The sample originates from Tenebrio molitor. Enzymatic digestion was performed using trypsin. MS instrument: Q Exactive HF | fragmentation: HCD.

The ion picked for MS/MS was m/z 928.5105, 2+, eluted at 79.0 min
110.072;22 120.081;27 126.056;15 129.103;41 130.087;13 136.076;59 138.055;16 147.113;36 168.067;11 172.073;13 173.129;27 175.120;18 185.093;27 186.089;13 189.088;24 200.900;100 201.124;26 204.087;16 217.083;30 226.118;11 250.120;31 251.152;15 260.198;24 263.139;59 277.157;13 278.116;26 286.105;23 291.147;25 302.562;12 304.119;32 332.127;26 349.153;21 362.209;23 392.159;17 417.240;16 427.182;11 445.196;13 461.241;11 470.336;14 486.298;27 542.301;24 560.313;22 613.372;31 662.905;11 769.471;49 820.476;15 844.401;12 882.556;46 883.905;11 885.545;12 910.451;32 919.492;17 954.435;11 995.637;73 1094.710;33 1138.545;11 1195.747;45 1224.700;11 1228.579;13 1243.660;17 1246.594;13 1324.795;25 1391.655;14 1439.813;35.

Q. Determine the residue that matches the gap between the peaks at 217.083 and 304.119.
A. The gap is 87.036, which matches serine (S), residue mass 87.032.

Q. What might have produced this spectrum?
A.
#1 SESLN[Deamidated]ETVLIRPQQIK	0.99

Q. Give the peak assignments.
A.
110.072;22[none] 120.081;27[none] 126.056;15[none] 129.103;41[y_1-H2O+] 130.087;13[y_1-NH3+] 136.076;59[none] 138.055;16[none] 147.113;36[y_1+] 168.067;11[none] 172.073;13[none] 173.129;27[none] 175.120;18[none] 185.093;27[none] 186.089;13[none] 189.088;24[a_2+] 200.900;100[none] 201.124;26[none] 204.087;16[none] 217.083;30[b_2+] 226.118;11[none] 250.120;31[none] 251.152;15[none] 260.198;24[y_2+] 263.139;59[none] 277.157;13[none] 278.116;26[none] 286.105;23[b_3-H2O+] 291.147;25[none] 302.562;12[none] 304.119;32[b_3+] 332.127;26[none] 349.153;21[none] 362.209;23[none] 392.159;17[none] 417.240;16[none] 427.182;11[none] 445.196;13[int(ESLN[Deamidated])] 461.241;11[none] 470.336;14[none] 486.298;27[none] 542.301;24[none] 560.313;22[none] 613.372;31[y_5+] 662.905;11[y_11++] 769.471;49[y_6+] 820.476;15[y_14++] 844.401;12[none] 882.556;46[y_7+] 883.905;11[none] 885.545;12[none] 910.451;32[none] 919.492;17[none] 954.435;11[none] 995.637;73[y_8+] 1094.710;33[y_9+] 1138.545;11[none] 1195.747;45[y_10+] 1224.700;11[none] 1228.579;13[none] 1243.660;17[b_11+] 1246.594;13[none] 1324.795;25[y_11+] 1391.655;14[none] 1439.813;35[y_12+].

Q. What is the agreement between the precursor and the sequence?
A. The deviation from the calculated m/z of 928.5098 is +0.7 ppm.